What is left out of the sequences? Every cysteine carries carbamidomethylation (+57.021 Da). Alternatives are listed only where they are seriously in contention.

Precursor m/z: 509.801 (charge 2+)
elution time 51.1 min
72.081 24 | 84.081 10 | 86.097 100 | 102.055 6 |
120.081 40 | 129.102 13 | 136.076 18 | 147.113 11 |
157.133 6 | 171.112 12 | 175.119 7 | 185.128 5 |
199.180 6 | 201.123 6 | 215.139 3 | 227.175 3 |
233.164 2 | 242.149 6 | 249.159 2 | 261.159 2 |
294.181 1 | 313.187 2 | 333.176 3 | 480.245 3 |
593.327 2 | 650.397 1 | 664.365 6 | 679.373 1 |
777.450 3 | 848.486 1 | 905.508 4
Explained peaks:
86.097,immonium L/I
120.081,immonium F
129.102,y1-H2O
171.112,b2
147.113,y1
84.081,immonium K-NH3
664.365,y6
242.149,b3
157.133,AI-CO internal
102.055,immonium E
185.128,AI internal
905.508,y9
480.245,y4
333.176,y3
777.450,y7
233.164,LF-CO internal
593.327,y5
261.159,LF internal
313.187,GAIA internal
848.486,y8
Candidates:
#1 LGAIALFGEK 99%
Calculated mass: 1017.5859 Da
Share of listed intensity explained: 77%
Bonds covered: 8 of 9
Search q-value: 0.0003
Precursor neutral mass: 1017.587 Da

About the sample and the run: The proteins underwent trypsin digestion. Measurements were performed with Q Exactive HF as the instrument.